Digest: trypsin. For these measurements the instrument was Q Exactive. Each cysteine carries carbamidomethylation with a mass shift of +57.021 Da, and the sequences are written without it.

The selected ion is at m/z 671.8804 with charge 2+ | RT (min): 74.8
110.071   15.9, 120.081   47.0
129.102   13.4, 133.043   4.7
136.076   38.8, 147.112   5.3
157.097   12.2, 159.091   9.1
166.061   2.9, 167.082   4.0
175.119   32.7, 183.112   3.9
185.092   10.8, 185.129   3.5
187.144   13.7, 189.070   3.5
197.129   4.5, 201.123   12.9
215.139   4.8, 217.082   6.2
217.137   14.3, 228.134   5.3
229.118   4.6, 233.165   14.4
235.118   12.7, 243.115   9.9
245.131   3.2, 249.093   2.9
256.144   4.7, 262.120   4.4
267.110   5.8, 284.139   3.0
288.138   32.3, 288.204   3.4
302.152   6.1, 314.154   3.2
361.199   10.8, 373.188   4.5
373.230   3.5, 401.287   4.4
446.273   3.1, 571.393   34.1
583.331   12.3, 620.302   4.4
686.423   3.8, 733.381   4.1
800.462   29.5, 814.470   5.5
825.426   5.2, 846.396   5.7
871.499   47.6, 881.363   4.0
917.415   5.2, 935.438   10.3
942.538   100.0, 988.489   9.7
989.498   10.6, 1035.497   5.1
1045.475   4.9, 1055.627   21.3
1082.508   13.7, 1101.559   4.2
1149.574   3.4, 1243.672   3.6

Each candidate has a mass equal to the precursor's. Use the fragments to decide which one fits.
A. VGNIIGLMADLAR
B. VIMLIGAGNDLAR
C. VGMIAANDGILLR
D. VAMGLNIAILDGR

C
A count of matched b and y ions gives 3 for A, 2 for B, 12 for C and 4 for D.

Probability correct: 0.99
Fragment matches: a2 = 129.102; b2 = 157.097; y1 = 175.119; int. IA = 185.129; int. GM = 189.070; int. MI-CO = 217.137; int. MI = 245.131; b3 = 288.138; y2 = 288.204; int. GMI = 302.152; int. GMIA = 373.188; y3 = 401.287; y5 = 571.393; y6 = 686.423; y7 = 800.462; y8 = 871.499; y9 = 942.538; y10 = 1055.627; y12 = 1243.672